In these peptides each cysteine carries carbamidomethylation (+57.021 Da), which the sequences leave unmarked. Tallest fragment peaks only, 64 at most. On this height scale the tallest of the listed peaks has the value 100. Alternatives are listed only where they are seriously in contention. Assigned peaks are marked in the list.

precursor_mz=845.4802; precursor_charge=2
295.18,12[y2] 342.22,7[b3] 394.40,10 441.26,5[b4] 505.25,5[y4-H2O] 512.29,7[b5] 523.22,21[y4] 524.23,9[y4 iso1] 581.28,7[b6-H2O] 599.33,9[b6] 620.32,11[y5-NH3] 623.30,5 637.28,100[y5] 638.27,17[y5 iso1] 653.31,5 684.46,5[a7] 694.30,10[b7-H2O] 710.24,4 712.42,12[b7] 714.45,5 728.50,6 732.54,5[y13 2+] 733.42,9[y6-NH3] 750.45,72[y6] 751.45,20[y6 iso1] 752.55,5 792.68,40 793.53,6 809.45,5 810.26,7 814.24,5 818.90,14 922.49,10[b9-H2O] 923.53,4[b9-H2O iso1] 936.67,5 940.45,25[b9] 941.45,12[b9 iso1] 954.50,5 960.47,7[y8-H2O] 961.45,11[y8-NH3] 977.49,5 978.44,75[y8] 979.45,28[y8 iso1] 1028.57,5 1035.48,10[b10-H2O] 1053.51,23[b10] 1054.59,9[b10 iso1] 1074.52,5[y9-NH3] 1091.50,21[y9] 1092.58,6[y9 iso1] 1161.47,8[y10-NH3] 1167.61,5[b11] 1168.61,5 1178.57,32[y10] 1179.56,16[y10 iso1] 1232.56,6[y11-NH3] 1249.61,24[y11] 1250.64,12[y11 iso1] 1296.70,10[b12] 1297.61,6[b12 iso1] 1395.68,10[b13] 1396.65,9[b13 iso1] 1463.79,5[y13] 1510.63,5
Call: ILDVASLEVLNEVNR(+6.02) (0.99)
Mods: a heavy SILAC label on R15
Calculated monoisotopic mass: 1688.9404 Da
Precursor error: +3.2 ppm
Matched intensity: 83%
Bond coverage: 11 of 14
From protein: Stalled ribosome sensor GCN1 (GCN1, Q92616)
Protein positions: 2635-2649
Taxon: Homo sapiens
Order taken from the database: E8-V9, N14-R15

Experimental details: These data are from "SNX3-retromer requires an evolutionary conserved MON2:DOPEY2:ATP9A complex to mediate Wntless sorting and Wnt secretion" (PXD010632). Sample organism: Homo sapiens. Recorded for this sample: strain: RPE-1; material: cell lysate; extract: GFP nanotrap immunoprecipitation; silac channels: GFP (light), GFP-SNX3 (medium), GFP-SNX12 (heavy). Proteolysis: trypsin. The instrument was LTQ Orbitrap Velos, and the fragmentation method was CID. The fragment scans are low resolution (about ±0.5 m/z).